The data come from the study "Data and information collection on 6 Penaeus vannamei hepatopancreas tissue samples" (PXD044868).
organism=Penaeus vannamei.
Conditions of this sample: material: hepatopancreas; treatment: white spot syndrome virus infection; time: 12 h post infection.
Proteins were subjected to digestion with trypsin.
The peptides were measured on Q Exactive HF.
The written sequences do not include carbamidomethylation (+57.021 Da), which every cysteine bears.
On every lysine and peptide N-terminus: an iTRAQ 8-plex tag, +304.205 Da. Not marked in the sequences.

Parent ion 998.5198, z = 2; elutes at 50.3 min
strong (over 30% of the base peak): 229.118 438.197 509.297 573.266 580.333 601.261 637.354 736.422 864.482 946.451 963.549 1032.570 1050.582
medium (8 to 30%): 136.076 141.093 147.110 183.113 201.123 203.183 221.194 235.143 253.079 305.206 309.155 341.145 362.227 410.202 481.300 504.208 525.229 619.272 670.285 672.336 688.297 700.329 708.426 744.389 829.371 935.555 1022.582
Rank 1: GFAGVQVSPPNEYVEV
ID confidence: 99%
Modifications: only the fixed ones | Elemental formula: C84[13C]7H138N21[15N]O28 | Calculated monoisotopic mass: 1995.0256 Da | Mass error: -0.3 ppm | Share of listed intensity explained: 70% | Cleavages seen: 8 of 15 | Precursor neutral mass: 1995.025 Da | Peptide ends: one end was not made by the enzyme
Peak annotations: 136.076 (Imm-Y) | 229.118 (y2-H2O) | 309.155 (internal-PPN) | 341.145 (internal-PNE) | 362.227 (b1) | 438.197 (internal-PPNE) | 481.300 (a2) | 509.297 (b2) | 580.333 (b3) | 637.354 (b4) | 708.426 (a5) | 736.422 (b5) | 864.482 (b6) | 935.555 (a7) | 946.451 (y8) | 963.549 (b7) | 1022.582 (a8) | 1032.570 (b8-H2O) | 1050.582 (b8)